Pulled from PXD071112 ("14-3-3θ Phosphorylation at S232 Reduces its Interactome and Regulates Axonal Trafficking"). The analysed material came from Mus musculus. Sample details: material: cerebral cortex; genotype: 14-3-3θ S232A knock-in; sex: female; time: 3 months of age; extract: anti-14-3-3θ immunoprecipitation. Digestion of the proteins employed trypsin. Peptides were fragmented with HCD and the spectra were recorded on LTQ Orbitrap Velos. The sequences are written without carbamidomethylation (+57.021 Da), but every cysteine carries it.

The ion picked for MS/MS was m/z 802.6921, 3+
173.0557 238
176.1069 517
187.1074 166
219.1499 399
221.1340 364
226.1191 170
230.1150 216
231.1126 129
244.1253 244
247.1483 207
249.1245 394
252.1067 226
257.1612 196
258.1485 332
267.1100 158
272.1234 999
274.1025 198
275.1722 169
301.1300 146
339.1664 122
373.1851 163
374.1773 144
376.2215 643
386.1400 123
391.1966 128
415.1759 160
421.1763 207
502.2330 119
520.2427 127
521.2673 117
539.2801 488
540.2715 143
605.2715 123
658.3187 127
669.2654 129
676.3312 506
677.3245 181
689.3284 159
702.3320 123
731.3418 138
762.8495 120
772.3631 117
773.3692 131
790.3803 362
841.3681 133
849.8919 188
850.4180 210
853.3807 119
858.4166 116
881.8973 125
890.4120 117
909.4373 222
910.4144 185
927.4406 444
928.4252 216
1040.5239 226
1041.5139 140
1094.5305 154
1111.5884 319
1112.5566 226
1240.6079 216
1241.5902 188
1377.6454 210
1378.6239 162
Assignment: HM(ox)TLDSFDAMFREANHNVSAP
Estimated confidence: 0.40
Could also be: HMTLDSFDAM(ox)FREANHNVSAP [0.10]
Too few site-determining ions to place the modification firmly.
Precursor neutral mass: 2405.054 Da
Labelled peaks under the best match:
  187.1074 y2
  853.3807 y15++
  1094.5305 y10
  1241.5902 y11